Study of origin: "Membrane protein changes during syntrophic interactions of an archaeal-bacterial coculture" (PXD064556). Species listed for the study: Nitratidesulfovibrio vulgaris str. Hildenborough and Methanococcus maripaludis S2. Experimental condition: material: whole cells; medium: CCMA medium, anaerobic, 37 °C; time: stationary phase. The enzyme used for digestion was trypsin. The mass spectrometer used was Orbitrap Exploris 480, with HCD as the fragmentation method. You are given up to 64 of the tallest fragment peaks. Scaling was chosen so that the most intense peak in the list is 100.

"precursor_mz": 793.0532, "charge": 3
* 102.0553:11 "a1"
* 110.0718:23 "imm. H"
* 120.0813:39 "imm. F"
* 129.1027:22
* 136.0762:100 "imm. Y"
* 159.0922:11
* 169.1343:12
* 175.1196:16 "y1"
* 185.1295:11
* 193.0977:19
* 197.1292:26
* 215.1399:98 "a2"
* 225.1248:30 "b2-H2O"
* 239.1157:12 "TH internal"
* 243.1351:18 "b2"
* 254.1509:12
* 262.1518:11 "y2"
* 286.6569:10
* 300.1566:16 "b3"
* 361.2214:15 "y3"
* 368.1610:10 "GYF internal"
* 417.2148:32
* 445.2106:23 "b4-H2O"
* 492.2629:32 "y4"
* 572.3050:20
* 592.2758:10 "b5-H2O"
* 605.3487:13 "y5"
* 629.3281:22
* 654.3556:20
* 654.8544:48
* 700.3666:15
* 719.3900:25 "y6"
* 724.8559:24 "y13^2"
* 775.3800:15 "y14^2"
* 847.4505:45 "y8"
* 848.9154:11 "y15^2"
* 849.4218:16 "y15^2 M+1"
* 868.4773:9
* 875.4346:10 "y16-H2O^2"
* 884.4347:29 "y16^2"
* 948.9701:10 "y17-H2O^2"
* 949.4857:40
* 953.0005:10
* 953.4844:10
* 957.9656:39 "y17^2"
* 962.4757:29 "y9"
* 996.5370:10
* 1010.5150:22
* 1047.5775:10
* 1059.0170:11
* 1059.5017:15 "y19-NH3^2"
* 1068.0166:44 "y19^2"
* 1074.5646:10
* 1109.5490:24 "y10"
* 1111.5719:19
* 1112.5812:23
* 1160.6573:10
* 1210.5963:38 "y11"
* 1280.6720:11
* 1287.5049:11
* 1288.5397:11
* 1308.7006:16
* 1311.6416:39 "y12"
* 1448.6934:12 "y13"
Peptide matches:
1. ELGYFAFTHTTFDGANLMVSR - 99%
Modifications: none
Formula: C108H157N27O32S
Theoretical neutral mass: 2376.1209 Da
Intensity explained: 64%
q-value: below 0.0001
From protein: aminomethyltransferase (gcvT, Q72BF2)
Residues whose order the peaks leave open: E1-L2, G14-A15